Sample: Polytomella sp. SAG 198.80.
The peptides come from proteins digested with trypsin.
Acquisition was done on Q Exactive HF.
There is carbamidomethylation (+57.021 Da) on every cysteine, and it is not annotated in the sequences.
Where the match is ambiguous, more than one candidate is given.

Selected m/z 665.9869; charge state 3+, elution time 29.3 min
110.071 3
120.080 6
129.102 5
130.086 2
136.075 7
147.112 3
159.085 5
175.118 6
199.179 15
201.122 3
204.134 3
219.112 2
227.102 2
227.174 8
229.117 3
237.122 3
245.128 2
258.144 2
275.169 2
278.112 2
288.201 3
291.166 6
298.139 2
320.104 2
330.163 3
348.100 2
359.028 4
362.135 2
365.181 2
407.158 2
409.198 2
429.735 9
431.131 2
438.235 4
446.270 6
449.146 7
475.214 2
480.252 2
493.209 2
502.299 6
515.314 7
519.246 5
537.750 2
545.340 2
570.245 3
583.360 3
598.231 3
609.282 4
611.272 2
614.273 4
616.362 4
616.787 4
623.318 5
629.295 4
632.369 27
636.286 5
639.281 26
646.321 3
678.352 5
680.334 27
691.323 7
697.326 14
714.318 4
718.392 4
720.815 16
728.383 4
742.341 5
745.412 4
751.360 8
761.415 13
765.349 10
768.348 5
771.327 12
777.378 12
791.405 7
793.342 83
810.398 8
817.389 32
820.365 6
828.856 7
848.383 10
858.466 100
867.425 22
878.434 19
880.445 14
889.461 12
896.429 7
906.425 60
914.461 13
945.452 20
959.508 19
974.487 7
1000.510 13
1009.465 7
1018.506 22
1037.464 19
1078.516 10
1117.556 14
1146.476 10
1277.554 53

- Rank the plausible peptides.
  NRETYEIMTPESVGLTR (90%)

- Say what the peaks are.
  858.466,y8
793.342,b6
906.425,b7
632.369,y6
878.434,a7
1037.464,b8
959.508,y9
761.415,y7
765.349,a6
429.735,y8(2+)
1009.465,a8
136.075,imm Y
446.270,y4
175.118,y1
609.282,b10-18(2+)
545.340,y5
480.252,y9(2+)